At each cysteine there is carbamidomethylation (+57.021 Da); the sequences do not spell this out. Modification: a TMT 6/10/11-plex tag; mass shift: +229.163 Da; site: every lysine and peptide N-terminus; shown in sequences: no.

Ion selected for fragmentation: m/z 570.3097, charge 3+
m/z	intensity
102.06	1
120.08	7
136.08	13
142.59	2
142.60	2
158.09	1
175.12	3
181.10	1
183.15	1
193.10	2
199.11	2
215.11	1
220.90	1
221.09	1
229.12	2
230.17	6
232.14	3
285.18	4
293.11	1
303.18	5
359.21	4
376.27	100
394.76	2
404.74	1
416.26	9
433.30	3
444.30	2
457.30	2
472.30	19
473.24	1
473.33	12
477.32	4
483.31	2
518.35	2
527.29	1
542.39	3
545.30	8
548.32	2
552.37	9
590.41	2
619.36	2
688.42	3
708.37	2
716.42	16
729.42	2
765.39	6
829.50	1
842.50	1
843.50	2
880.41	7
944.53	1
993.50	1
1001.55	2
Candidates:
* EIPFLDGYELAGR - confident, 99%
Modifications: only the fixed ones
Elemental formula: C76[13C]4H122N17[15N]O23
Monoisotopic mass: 1707.9035 Da
Precursor mass error: +2.2 ppm
Share of listed intensity explained: 42%
Precursor neutral mass: 1707.907 Da
Residues the ladder does not order: P3-F4
Peaks accounted for: 102.06 E immonium, 120.08 F immonium, 136.08 Y immonium, 158.09 y(1)-17, 175.12 y(1), 215.11 y(2)-17, 230.17 intact tag, 232.14 y(2), 303.18 y(3), 359.21 b(1), 416.26 y(4), 444.30 a(2), 472.30 b(2), 527.29 y(5)-18, 545.30 y(5), 688.42 a(4), 708.37 y(6), 716.42 b(4), 765.39 y(7), 829.50 b(5), 880.41 y(8), 944.53 b(6), 993.50 y(9), 1001.55 b(7)

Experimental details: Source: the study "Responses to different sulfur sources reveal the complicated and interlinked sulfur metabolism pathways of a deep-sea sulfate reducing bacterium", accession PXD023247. This sample is of Oceanidesulfovibrio marinus origin. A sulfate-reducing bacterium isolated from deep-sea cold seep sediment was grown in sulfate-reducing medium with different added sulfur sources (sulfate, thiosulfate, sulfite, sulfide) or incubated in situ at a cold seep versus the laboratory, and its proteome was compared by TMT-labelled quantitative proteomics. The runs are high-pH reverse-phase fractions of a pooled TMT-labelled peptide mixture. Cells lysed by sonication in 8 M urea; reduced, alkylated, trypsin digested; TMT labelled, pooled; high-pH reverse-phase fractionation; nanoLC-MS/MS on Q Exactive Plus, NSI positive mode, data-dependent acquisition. Recorded for this sample: run type: fraction series; strain: CS1; material: cells. The sample was digested using trypsin. Note that the data were acquired on Q Exactive Plus with HCD fragmentation.